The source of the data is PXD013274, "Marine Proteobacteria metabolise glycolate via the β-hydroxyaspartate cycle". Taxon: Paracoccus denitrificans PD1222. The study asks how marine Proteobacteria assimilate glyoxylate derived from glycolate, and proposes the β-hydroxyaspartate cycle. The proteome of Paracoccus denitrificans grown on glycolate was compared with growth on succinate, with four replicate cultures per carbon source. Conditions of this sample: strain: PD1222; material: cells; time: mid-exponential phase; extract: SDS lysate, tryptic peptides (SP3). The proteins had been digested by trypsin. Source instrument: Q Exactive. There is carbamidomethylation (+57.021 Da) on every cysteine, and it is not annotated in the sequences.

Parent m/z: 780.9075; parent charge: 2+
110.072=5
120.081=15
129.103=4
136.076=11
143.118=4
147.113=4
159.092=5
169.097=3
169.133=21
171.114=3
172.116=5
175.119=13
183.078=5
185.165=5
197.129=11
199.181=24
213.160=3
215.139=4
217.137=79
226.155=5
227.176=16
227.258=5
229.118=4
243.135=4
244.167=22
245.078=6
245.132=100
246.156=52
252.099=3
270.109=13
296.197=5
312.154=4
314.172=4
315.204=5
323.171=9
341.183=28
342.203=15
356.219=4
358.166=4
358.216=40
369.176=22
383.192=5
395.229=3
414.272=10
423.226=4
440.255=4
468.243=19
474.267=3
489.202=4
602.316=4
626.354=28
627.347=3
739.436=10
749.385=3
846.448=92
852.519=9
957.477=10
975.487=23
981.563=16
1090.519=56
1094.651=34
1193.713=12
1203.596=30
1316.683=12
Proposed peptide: MLLLDEPFGALDAR
Probability correct: 99%
Modifications: none; Chemical formula: C70H113N17O21S; Mass error: -0.8 ppm; Explained intensity: 60%; Bonds covered: 8 of 13; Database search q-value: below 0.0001; Protein match: Sulfate ABC transporter, ATPase subunit (Pden_4341, A1BA61); Protein positions: 157-170; Organism: Paracoccus denitrificans; Order not shown by the fragments: M1-L2, P7-A10, L11-D12
Ions assigned: y1 at 175.119 | y2 at 246.156 | y4 at 474.267 | y8 at 846.448 | y9 at 975.487 | y10 at 1090.519 | y11 at 1203.596 | y12 at 1316.683 | b2 at 245.132 | b3 at 358.216 | y9-H2O at 957.477 | a2 at 217.137 | int. LL-CO at 199.181 | int. LL at 227.176 | int. LD at 229.118 | int. DE at 245.078 | int. LLD at 342.203 | int. DEPF at 489.202 | imm. F at 120.081
Another precursor seems to contribute: DGPVVIELLPDVAPK (2+, m/z 781.45): y1 at 147.113 | y2 at 244.167 | b3 at 270.109 | y3 at 315.204 | b4 at 369.176 | y4 at 414.272 | b5 at 468.243 | y6 at 626.354 | y7 at 739.436 | y8 at 852.519 | y9 at 981.563 | y10 at 1094.651 | y11 at 1193.713